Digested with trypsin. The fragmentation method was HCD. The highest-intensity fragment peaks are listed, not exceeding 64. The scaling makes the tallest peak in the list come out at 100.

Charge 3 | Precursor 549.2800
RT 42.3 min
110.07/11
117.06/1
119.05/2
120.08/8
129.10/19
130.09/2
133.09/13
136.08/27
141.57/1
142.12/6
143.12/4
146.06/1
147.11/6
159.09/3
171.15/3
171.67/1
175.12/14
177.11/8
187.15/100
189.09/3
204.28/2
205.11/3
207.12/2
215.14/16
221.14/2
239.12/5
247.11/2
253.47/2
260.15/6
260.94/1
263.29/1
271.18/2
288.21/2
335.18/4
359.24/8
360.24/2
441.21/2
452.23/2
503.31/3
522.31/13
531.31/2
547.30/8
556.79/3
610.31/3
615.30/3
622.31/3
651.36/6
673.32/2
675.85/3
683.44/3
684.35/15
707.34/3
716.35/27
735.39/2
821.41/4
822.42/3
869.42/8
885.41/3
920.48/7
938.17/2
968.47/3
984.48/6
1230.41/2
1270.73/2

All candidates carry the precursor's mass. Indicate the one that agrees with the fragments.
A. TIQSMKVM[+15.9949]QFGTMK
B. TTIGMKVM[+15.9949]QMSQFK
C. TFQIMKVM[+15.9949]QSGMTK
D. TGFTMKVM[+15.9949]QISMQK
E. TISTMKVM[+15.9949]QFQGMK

TISTMKVM[+15.9949]QFQGMK, choice E.

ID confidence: 95%
Peak annotations: y1 at 147.11, y3 at 335.18, y5 at 610.31, y7 at 885.41, y8 at 984.48, y9(2+) at 556.79, y10(2+) at 622.31, y12(2+) at 716.35, b2 at 215.14, y1-18 at 129.10, y1-17 at 130.09, y2-18 at 260.15, y7-64 at 821.41, y8-64 at 920.48, y12-64(2+) at 684.35, y12-18(2+) at 707.34, b12-18(2+) at 675.85, a2 at 187.15, int. ST at 189.09, immonium F at 120.08